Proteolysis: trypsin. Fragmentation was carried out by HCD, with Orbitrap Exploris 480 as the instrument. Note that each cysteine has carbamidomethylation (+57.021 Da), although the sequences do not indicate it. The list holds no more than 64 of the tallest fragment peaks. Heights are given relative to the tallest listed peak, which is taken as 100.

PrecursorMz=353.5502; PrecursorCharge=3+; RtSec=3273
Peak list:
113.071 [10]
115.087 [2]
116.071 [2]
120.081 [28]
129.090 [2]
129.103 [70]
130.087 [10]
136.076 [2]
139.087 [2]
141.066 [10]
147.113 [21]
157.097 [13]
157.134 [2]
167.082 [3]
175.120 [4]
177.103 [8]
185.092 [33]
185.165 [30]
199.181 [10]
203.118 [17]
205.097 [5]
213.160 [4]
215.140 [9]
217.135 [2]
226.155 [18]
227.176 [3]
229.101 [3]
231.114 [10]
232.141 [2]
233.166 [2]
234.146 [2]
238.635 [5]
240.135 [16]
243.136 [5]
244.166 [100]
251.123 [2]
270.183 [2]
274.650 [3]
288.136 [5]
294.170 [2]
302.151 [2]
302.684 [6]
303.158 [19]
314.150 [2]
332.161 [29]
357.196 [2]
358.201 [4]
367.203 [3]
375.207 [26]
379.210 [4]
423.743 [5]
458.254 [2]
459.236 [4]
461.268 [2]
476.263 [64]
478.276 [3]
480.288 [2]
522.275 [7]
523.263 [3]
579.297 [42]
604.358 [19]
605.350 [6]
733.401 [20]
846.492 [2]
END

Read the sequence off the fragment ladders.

Charge 3+ and m/z 353.5502 put the neutral mass of the precursor at 1057.629 Da.

y series (read from the C-terminus; start 19.018, water plus a proton):
y1 175.120: +156.102 = R
y2 232.141: +57.021 = G
y3 379.210: +147.069 = F
y4 476.263: +97.053 = P
y5 604.358: +128.095 = K
y6 733.401: +129.043 = E
y7 846.492: +113.091 = L/I
The whole peptide (MH+) lies 212.14 above the last y ion, matching a gap (could be L/I + V, in either order)

These singly charged ions give only part of the sequence: <gap 212.14>LEKPFGR. L = Leu or Ile.

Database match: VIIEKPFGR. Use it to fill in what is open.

VI weighs 212.152, for the gap of 212.14.
The peptide's calculated mass is 1057.628 Da.

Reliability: 99%
Peak annotations:
immonium F	120.081
y1	175.120
a2	185.165
b2	213.160
y2	232.141
y4²⁺	238.635
y5-NH3²⁺	294.170
int. PFG	302.151
y5²⁺	302.684
y6-H2O²⁺	358.201
y6²⁺	367.203
y3	379.210
y7²⁺	423.743
y4-H2O	458.254
y4-NH3	459.236
y4	476.263
y8²⁺	480.288
y5	604.358
y6	733.401
y7	846.492